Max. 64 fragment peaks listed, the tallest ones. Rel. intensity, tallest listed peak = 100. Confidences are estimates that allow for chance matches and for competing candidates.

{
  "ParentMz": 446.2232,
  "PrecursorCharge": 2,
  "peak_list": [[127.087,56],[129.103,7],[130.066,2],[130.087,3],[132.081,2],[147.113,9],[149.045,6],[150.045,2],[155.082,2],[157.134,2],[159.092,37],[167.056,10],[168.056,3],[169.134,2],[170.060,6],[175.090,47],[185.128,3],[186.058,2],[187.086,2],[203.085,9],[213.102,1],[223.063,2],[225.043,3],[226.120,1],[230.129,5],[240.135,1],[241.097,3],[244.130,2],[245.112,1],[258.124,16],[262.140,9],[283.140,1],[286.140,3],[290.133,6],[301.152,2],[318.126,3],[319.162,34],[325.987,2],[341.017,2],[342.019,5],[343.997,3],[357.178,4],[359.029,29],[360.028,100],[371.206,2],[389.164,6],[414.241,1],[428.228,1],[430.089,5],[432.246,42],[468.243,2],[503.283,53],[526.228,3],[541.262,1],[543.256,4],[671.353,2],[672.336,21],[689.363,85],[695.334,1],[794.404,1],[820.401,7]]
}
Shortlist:
* AMWALGDK, high
Modified residues: none
Formula: C40H62N10O11S
Calculated monoisotopic mass: 890.4320 Da
Precursor error: -0.2 ppm
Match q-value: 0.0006
Observed mass: 890.432 Da
Order not shown by the fragments: none
Labelled peaks: y1 = 147.113; y2 = 262.140; y3 = 319.162; y4 = 432.246; y5 = 503.283; y6 = 689.363; y7 = 820.401; b2 = 203.085; b3 = 389.164; y1-H2O = 129.103; y1-NH3 = 130.087; y2-H2O = 244.130; y2-NH3 = 245.112; y3-H2O = 301.152; y6-H2O = 671.353; y6-NH3 = 672.336; a2 = 175.090; internal-AL-CO = 157.134; internal-AL = 185.128; internal-WA-CO = 230.129; internal-WA = 258.124; internal-LGD = 286.140; internal-MW-CO = 290.133; internal-MW = 318.126; internal-ALGD = 357.178; internal-WAL = 371.206; internal-WALG = 428.228; immonium W = 159.092

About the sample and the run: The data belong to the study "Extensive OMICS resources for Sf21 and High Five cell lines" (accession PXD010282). Species listed for the study: Spodoptera frugiperda and Trichoplusia ni. The sample: strain: High Five; material: cells; extract: tryptic peptides, high pH reversed-phase prefractionated; method: MaxQuant Andromeda peak list, HCD FTMS. The proteins were cleaved with trypsin. Charge deconvolution was applied to those fragments whose charge was readable.